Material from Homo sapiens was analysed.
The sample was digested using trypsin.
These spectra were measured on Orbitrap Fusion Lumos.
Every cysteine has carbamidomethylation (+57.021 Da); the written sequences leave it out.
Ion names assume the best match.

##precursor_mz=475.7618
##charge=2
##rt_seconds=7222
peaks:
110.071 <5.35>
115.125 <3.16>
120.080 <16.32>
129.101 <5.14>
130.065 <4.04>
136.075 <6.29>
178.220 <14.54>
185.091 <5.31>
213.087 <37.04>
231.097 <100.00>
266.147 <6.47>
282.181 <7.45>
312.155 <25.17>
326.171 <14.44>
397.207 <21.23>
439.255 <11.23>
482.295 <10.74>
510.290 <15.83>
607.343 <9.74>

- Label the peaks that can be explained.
  231.097  y2
282.181  b3
397.207  b4
510.290  b5
607.343  b6
213.087  y2-H2O
326.171  y3-H2O
482.295  a5
439.255  internal-PLDI

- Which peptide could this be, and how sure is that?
  APLDIPIPD (99%)

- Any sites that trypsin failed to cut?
  No, none.

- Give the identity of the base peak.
  The signal at m/z 231.097 corresponds to y2, namely the last 2 residues (PD), charge 1+.

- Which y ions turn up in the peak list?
  y2.

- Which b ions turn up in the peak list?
  b3, b4, b5 and b6.